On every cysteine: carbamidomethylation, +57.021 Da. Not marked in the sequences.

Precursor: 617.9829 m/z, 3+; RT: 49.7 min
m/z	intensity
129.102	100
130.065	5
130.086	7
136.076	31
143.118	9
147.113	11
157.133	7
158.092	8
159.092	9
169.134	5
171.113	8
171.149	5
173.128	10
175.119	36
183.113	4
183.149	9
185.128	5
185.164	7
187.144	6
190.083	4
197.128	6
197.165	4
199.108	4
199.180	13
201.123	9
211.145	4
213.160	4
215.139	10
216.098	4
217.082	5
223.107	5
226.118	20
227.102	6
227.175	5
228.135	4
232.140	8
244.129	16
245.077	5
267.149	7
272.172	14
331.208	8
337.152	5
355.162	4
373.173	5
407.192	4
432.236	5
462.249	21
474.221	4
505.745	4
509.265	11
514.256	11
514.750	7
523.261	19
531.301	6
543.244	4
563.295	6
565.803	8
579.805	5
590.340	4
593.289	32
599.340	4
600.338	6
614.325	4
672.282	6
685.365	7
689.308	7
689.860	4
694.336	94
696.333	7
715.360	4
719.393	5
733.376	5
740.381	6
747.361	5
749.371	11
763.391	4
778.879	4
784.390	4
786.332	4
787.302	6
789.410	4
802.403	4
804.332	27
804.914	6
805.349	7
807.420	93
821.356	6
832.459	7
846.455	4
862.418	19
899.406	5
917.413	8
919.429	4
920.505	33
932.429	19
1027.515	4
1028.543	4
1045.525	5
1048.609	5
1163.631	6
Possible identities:
- KDETSQDKIITMMVGR | 99%
Monoisotopic mass: 1850.9230 Da; Cleavages seen: 14 of 15; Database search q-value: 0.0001; Source protein: Xylose import ATP-binding protein XylG (xylG, Q2RGX2)
Fragment matches: y1-NH3+ at 158.092, y1+ at 175.119, int IT-CO at 187.144, int IT-H2O at 197.128, int II-CO at 199.180, int IT at 215.139, int SQ at 216.098, int DE-CO at 217.082, b2-H2O+ at 226.118, b2-NH3+ at 227.102, int II at 227.175, y2+ at 232.140, b2+ at 244.129, int DE at 245.077, y3+ at 331.208, b3-H2O+ at 355.162, b3+ at 373.173, y4+ at 462.249, b4+ at 474.221, b9-H2O++ at 514.256, b9-NH3++ at 514.750, b9++ at 523.261, b5-H2O+ at 543.244, b10++ at 579.805, y5+ at 593.289, b6-NH3+ at 672.282, b6+ at 689.308, y12++ at 689.860, y6+ at 694.336, y13++ at 740.381, b7-H2O+ at 786.332, b7-NH3+ at 787.302, y7-H2O+ at 789.410, b7+ at 804.332, y14++ at 804.914, y7+ at 807.420, y15++ at 862.418, y8+ at 920.505, b8+ at 932.429, b9-H2O+ at 1027.515, b9+ at 1045.525, y9+ at 1048.609, y10+ at 1163.631

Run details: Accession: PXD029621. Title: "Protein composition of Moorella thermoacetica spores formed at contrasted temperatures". Derived from Moorella thermoacetica ATCC 39073. Recorded for this sample: strain: ATCC 39073; material: spores; treatment: sporulation at 55 °C; medium: meat liver agar; extract: total spore protein extract. Digestion: trypsin. Which instrument and fragmentation? Exactive Plus and HCD.